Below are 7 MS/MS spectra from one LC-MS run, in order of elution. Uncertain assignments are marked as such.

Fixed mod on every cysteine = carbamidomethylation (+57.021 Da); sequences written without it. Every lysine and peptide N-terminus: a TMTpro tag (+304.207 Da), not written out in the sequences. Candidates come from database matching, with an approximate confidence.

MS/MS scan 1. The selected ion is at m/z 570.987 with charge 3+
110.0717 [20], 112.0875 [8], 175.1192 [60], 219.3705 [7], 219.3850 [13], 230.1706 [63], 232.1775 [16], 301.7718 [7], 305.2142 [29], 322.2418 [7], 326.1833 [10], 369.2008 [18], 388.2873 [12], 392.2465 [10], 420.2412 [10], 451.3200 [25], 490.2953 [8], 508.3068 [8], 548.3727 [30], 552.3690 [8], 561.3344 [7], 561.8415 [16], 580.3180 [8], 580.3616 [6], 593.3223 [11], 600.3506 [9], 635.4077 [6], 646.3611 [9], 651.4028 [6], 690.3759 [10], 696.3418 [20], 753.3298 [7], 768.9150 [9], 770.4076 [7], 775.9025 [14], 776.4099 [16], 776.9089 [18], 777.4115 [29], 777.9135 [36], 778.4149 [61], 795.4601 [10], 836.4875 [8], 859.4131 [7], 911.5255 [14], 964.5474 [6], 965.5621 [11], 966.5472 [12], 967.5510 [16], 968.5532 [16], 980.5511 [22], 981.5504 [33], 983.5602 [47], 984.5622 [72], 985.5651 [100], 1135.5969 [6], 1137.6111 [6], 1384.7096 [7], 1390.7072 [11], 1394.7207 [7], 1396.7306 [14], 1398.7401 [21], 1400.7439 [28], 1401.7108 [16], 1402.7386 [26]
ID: DKYPSHAER
Reliability: 90%
Formula: C63[13C]14H121N17[15N]4O22
Bond coverage: 5 of 8
Assigned peaks:
m/z 110.0717: immonium H
m/z 112.0875: immonium R-NH3
m/z 175.1192: y1
m/z 305.2142: tag ion
m/z 392.2465: a1
m/z 420.2412: b1
m/z 508.3068: b3++
m/z 600.3506: b5++
m/z 646.3611: y8++
m/z 696.3418: y6
m/z 768.9150: b8++
m/z 859.4131: y7

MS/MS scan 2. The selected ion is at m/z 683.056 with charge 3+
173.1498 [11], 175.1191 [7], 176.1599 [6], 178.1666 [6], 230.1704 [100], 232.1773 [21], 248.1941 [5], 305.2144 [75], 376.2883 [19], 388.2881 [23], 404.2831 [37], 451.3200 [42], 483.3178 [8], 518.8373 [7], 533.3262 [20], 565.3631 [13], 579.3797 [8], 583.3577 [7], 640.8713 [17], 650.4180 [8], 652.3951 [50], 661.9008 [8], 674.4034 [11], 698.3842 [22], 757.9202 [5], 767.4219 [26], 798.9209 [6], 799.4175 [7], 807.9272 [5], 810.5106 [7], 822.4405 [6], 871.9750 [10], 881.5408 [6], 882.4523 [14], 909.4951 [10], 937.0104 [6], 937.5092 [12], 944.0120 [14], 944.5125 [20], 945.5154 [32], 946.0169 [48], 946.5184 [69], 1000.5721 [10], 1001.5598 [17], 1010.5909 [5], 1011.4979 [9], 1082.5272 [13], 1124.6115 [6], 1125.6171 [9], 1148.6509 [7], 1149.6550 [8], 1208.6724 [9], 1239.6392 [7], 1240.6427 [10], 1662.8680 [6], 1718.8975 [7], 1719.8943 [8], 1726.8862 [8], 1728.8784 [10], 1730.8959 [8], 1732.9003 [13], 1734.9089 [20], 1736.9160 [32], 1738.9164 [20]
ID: VEKAEDDSNK
Reliability: 99%
Formula: C69[13C]21H150N16[15N]6O30
Bond coverage: 9 of 9
Assigned peaks:
m/z 305.2144: tag ion
m/z 376.2883: a1
m/z 404.2831: b1
m/z 451.3200: y1
m/z 483.3178: b3++
m/z 518.8373: b4++
m/z 533.3262: b2
m/z 565.3631: y2
m/z 583.3577: b5++
m/z 640.8713: b6++
m/z 652.3951: y3
m/z 698.3842: b7++
m/z 757.9202: y8++
m/z 767.4219: y4
m/z 798.9209: b9++
m/z 799.4175: b9++ M+1
m/z 822.4405: y9++
m/z 882.4523: y5
m/z 1011.4979: y6
m/z 1082.5272: y7

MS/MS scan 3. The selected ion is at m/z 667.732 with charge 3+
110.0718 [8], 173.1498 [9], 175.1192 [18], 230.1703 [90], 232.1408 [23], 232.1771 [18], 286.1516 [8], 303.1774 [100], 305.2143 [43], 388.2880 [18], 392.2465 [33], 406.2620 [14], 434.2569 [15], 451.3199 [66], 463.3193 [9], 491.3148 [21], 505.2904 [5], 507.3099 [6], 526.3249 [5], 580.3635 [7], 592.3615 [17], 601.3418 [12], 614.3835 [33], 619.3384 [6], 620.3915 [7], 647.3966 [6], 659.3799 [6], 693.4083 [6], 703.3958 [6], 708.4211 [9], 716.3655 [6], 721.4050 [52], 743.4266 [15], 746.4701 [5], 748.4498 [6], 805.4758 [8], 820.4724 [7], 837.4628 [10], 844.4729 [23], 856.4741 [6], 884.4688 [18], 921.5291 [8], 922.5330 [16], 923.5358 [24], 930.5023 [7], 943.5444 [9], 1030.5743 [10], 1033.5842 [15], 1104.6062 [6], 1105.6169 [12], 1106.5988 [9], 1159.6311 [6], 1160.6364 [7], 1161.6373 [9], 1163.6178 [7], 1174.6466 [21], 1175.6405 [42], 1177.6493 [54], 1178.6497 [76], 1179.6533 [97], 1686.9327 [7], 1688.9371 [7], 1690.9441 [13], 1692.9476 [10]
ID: EANKLEQEK
Reliability: 90%
Formula: C69[13C]21H152N16[15N]6O27
Bond coverage: 8 of 8
Assigned peaks:
m/z 305.2143: tag ion
m/z 406.2620: a1
m/z 434.2569: b1
m/z 451.3199: y1
m/z 505.2904: b2
m/z 526.3249: b4++
m/z 580.3635: y2
m/z 619.3384: b3
m/z 708.4211: y3
m/z 837.4628: y4
Another precursor seems to contribute: TTIDAGLGQR (2+), giving y1 175.1192, y2 303.1774, b2 507.3099, y6 601.3418, b3 620.3915, y7 716.3655, y9 930.5023, b8 1033.5842, b9 1161.6373

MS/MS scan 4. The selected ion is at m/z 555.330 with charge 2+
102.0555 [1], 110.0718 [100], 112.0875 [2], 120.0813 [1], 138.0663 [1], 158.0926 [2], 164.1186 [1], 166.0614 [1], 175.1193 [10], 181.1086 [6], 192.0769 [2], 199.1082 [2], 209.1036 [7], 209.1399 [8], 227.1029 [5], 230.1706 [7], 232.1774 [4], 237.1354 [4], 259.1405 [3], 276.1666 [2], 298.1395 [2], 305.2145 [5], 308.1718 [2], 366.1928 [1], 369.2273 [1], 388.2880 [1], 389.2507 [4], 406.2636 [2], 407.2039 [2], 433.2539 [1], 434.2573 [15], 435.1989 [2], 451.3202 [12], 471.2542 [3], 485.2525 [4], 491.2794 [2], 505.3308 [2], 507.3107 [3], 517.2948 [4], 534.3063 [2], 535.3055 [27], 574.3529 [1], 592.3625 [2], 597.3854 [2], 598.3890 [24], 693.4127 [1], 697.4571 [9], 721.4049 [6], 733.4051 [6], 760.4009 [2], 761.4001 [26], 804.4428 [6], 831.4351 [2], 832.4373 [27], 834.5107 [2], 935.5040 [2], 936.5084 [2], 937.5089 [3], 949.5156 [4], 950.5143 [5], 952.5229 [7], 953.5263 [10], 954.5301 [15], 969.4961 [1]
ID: SLSEITR
Reliability: 65%
Not ruled out: SISEITR (20%)
I/L variants: identical fragment masses.
Assigned peaks (best match):
m/z 102.0555: immonium E
m/z 112.0875: immonium R-NH3
m/z 158.0926: y1-NH3
m/z 175.1193: y1
m/z 259.1405: y2-NH3
m/z 276.1666: y2
m/z 305.2145: tag ion
m/z 389.2507: y3
m/z 505.3308: b2
m/z 574.3529: b3-H2O
m/z 592.3625: b3
m/z 693.4127: a4
m/z 721.4049: b4
Another precursor seems to contribute: ETPEAHVFK (3+), giving y1 451.3202, b2 535.3055, y2 598.3890, y3 697.4571, b4 761.4001, b5 832.4373, y4 834.5107, b6 969.4961

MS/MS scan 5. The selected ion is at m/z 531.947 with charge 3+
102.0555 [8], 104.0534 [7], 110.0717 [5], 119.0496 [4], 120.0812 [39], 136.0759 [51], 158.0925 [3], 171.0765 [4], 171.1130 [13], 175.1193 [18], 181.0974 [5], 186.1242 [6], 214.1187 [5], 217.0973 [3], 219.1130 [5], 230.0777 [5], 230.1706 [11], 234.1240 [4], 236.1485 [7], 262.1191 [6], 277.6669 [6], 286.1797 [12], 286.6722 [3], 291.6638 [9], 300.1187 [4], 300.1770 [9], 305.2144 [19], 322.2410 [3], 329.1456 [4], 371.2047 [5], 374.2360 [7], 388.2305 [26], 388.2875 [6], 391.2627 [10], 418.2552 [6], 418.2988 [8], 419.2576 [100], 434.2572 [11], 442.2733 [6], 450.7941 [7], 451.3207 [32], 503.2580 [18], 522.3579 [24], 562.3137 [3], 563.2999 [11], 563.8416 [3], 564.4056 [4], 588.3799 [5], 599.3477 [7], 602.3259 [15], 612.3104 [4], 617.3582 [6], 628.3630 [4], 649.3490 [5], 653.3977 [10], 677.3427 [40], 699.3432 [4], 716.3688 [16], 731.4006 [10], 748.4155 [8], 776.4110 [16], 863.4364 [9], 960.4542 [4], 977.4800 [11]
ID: NPTNFNVDNVR
Reliability: 99%
Formula: C62[13C]7H109N19[15N]2O22
Bond coverage: 8 of 10
Assigned peaks:
m/z 120.0812: immonium F
m/z 158.0925: y1-NH3
m/z 175.1193: y1
m/z 186.1242: NV-CO internal
m/z 214.1187: NV internal
m/z 230.0777: DN internal
m/z 234.1240: NF-CO internal
m/z 262.1191: NF internal
m/z 305.2144: tag ion
m/z 329.1456: NVD internal
m/z 371.2047: y3-NH3
m/z 388.2305: y3
m/z 391.2627: a1
m/z 419.2576: b1
m/z 503.2580: y4
m/z 599.3477: b3-H2O
m/z 602.3259: y5
m/z 617.3582: b3
m/z 699.3432: y6-NH3
m/z 716.3688: y6
m/z 731.4006: b4
m/z 863.4364: y7
m/z 960.4542: y8-NH3
m/z 977.4800: y8

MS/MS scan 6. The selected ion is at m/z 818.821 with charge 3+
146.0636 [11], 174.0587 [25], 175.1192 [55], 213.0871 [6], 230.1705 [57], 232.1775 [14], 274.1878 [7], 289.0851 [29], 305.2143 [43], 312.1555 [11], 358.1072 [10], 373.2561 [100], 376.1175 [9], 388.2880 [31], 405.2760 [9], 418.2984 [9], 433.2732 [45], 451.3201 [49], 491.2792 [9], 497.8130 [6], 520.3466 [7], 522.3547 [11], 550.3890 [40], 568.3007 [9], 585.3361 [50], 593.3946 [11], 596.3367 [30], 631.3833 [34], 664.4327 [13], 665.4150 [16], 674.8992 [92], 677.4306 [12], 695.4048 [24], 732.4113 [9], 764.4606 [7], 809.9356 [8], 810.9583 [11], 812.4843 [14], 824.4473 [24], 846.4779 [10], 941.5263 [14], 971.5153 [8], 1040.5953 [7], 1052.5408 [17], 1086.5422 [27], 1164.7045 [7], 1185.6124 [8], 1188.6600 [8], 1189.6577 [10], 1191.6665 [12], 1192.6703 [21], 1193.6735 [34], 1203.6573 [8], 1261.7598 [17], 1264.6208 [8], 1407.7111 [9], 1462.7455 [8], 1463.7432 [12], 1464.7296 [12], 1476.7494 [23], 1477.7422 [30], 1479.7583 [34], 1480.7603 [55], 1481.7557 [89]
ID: ADAKPSLAEEAVAAAK
Reliability: 90%
Formula: C90[13C]21H187N21[15N]6O33
Bond coverage: 8 of 15
Assigned peaks:
m/z 305.2143: tag ion
m/z 451.3201: y1
m/z 491.2792: b2
m/z 497.8130: b4++
m/z 522.3547: y2
m/z 593.3946: y3
m/z 664.4327: y4
m/z 810.9583: b10++
m/z 846.4779: b11++
Another precursor seems to contribute: QYVEFDVK (2+), giving y2 550.3890, b2 596.3367, y3 665.4150, b3 695.4048, y4 812.4843, b4 824.4473, y5 941.5263, b5 971.5153, y6 1040.5953, b6 1086.5422, b7 1185.6124, y7 1203.6573

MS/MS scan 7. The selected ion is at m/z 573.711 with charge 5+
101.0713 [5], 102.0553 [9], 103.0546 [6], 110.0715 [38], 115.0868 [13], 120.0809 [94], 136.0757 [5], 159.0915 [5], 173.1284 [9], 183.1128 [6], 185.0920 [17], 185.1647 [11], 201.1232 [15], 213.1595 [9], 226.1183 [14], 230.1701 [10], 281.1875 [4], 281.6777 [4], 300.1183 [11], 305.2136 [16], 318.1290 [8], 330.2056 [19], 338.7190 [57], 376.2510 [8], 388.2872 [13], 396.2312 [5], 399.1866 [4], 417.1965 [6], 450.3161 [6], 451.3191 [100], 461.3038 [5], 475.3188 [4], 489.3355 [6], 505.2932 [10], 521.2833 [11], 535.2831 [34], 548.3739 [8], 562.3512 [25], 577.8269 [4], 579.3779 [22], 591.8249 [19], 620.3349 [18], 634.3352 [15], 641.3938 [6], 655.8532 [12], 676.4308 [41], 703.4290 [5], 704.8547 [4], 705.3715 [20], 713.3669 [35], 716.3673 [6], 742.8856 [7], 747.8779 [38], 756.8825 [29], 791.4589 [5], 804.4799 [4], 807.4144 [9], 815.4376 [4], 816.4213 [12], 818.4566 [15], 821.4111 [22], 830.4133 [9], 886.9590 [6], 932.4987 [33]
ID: AEEAINHLGADSFLVTTDPQK
Reliability: 99%
Formula: C114[13C]14H204N28[15N]4O41
Bond coverage: 18 of 20
Assigned peaks:
m/z 101.0713: immonium Q
m/z 102.0553: immonium E
m/z 110.0715: immonium H
m/z 120.0809: immonium F
m/z 173.1284: VT-CO internal
m/z 183.1128: VT-H2O internal
m/z 185.1647: LV-CO internal
m/z 201.1232: VT internal
m/z 213.1595: LV internal
m/z 226.1183: PQ internal
m/z 281.6777: y2-NH3++
m/z 300.1183: TTD-H2O internal
m/z 305.2136: tag ion
m/z 318.1290: TTD internal
m/z 330.2056: y3-NH3++
m/z 338.7190: y3++
m/z 376.2510: b1
m/z 396.2312: y4++
m/z 417.1965: VTTD internal
m/z 451.3191: y1
m/z 505.2932: b2
m/z 535.2831: b7++
m/z 562.3512: y2-NH3
m/z 579.3779: y2
m/z 591.8249: b8++
m/z 620.3349: b9++
m/z 634.3352: b3
m/z 655.8532: b10++
m/z 676.4308: y3
m/z 704.8547: b11-NH3++
m/z 705.3715: b4
m/z 713.3669: b11++
m/z 747.8779: b12-H2O++
m/z 756.8825: b12++
m/z 791.4589: y4
m/z 818.4566: b5
m/z 821.4111: b13-H2O++
m/z 830.4133: b13++
m/z 886.9590: b14++
m/z 932.4987: b6
Another precursor seems to contribute: IAVDTVVNAVGAER (3+), giving b2 489.3355, b4 703.4290, y7 716.3673, b5 804.4799, y8 815.4376

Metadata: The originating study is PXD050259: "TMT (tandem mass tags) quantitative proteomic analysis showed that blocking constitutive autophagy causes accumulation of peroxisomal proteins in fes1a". The sample was taken from Arabidopsis thaliana. Nine-day-old seedlings were lysed in SDT buffer, digested with trypsin by FASP, and 100 µg peptides per sample were TMT-labelled. The pooled peptides were fractionated and analysed by LC-MS/MS on a Q Exactive HF. Conditions of this sample: material: seedlings; medium: MS solid medium. Cleavage enzyme: trypsin. Mass spectrometer: Q Exactive HF. Fragmentation method: HCD.